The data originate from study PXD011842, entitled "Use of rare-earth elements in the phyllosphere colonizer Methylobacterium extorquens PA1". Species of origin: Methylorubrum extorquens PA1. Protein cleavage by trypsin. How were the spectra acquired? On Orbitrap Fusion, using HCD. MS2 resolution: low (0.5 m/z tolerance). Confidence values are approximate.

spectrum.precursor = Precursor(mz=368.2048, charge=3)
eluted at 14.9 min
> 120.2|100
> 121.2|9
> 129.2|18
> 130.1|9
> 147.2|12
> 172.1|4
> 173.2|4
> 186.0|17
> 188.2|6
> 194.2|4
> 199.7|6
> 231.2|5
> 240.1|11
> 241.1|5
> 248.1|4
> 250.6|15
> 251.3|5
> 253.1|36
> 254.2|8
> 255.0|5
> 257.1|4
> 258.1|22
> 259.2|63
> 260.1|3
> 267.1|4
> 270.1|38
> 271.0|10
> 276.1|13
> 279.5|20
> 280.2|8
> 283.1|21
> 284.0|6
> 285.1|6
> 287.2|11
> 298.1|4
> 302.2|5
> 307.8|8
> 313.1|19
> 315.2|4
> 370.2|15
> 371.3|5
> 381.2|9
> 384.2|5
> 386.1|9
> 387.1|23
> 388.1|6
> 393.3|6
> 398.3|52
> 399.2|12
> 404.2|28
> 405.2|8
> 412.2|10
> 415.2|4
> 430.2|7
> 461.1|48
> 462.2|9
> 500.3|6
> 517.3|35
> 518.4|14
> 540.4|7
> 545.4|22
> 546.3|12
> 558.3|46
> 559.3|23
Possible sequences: {"IRQFPGQEK": "very high"}
Monoisotopic mass: 1101.5931 Da | Mass error: -0.5 ppm | Matched intensity: 46% | Cleavages seen: 7 of 8 | Organism: Methylorubrum extorquens | Stretches of unproven order: I1-R2
Marked peaks:
> 120.2|100 imm(F)
> 121.2|9 unknown
> 129.2|18 unknown
> 130.1|9 unknown
> 147.2|12 y1
> 172.1|4 unknown
> 173.2|4 unknown
> 186.0|17 unknown
> 188.2|6 unknown
> 194.2|4 unknown
> 199.7|6 unknown
> 231.2|5 y4++
> 240.1|11 unknown
> 241.1|5 unknown
> 248.1|4 unknown
> 250.6|15 unknown
> 251.3|5 unknown
> 253.1|36 b2-NH3
> 254.2|8 unknown
> 255.0|5 unknown
> 257.1|4 unknown
> 258.1|22 unknown
> 259.2|63 unknown
> 260.1|3 unknown
> 267.1|4 unknown
> 270.1|38 b2
> 271.0|10 unknown
> 276.1|13 y2
> 279.5|20 unknown
> 280.2|8 unknown
> 283.1|21 unknown
> 284.0|6 unknown
> 285.1|6 unknown
> 287.2|11 unknown
> 298.1|4 unknown
> 302.2|5 unknown
> 307.8|8 unknown
> 313.1|19 unknown
> 315.2|4 unknown
> 370.2|15 a3
> 371.3|5 unknown
> 381.2|9 b3-NH3
> 384.2|5 unknown
> 386.1|9 unknown
> 387.1|23 unknown
> 388.1|6 unknown
> 393.3|6 unknown
> 398.3|52 b3
> 399.2|12 b3 isotope
> 404.2|28 y3
> 405.2|8 y3 isotope
> 412.2|10 unknown
> 415.2|4 unknown
> 430.2|7 unknown
> 461.1|48 y4
> 462.2|9 y4 isotope
> 500.3|6 unknown
> 517.3|35 unknown
> 518.4|14 unknown
> 540.4|7 unknown
> 545.4|22 b4
> 546.3|12 unknown
> 558.3|46 y5
> 559.3|23 unknown